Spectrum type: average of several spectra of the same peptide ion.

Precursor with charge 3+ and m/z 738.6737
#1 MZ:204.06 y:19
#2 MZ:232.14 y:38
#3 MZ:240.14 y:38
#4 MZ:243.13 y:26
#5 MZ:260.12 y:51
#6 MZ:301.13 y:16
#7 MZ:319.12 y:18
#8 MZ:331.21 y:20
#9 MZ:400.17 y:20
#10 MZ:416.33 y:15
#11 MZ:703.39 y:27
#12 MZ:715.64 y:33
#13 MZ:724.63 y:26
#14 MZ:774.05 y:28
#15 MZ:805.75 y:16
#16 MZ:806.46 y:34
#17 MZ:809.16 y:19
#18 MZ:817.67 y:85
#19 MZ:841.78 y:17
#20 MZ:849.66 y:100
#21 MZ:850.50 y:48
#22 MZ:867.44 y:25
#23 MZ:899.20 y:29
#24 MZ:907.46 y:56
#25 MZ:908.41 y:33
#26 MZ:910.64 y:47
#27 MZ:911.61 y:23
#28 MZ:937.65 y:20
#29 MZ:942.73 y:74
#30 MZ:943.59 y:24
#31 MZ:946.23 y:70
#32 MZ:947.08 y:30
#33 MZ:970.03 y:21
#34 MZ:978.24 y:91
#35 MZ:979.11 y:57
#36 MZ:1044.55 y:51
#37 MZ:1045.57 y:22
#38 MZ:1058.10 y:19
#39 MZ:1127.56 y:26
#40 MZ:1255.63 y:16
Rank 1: VC[Carbamidomethyl]ASVSYQQM[Oxidation]HGFSAEQLR (99%)
From protein: D-serine dehydratase (dsdA, P00926) | Protein positions: 397-415 | Species: Escherichia coli
Fragment matches: 416.33 y3, 703.39 y6, 850.50 y7, 907.46 y8, 1044.55 y9, 724.63 y12(2+), 805.75 y13(2+), 849.66 y14(2+), 899.20 y15(2+), 942.73 y16(2+), 978.24 y17(2+), 1058.10 y18(2+), 260.12 b2, 331.21 b3, 243.13 b2-NH3, 400.17 b4-H2O, 232.14 a2, 867.44 a8, 908.41 y8 isotope, 1045.57 y9 isotope

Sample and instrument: The sample is from Escherichia coli. Note that fragmentation was by HCD. Fragment masses are of low resolution, good to about 0.5 m/z.